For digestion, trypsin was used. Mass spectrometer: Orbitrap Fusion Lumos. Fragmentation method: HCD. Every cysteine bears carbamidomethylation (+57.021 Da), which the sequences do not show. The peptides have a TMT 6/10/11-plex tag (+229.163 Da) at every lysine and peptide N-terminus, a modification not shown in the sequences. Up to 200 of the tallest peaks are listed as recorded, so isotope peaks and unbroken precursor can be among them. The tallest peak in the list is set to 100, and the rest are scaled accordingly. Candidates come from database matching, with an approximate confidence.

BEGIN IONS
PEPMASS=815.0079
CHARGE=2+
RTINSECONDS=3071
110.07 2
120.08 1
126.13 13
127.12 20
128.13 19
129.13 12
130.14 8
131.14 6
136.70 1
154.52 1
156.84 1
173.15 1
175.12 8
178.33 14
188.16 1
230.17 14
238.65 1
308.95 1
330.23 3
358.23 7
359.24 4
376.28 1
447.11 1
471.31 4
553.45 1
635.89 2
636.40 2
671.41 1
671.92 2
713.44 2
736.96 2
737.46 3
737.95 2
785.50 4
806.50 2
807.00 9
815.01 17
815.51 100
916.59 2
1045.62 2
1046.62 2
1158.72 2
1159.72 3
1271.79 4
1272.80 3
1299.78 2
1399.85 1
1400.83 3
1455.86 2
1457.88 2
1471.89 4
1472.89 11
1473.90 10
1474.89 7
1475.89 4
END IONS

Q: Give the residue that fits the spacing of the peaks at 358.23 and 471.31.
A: The separation is 113.08, consistent with leucine or isoleucine (L/I) at residue mass 113.08.

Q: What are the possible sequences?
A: QLIEKAEALR
Reliability: confident

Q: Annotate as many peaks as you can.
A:
mz,ion
175.12,y1
359.24,y3
916.59,y6
1045.62,y7
1158.72,y8
1271.79,y9
358.23,b1
471.31,b2
713.44,b4
635.89,b7 2+
671.41,b8 2+
330.23,a1
806.50,prec-NH3 2+
815.01,prec 2+
230.17,tag ion
126.13,tag reporter
127.12,tag reporter
128.13,tag reporter
129.13,tag reporter
130.14,tag reporter
131.14,tag reporter
636.40,b7 2+ 13C
1046.62,y7 13C
1272.80,y9 13C

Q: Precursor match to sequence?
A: The deviation from the calculated m/z of 815.0086 is -0.9 ppm.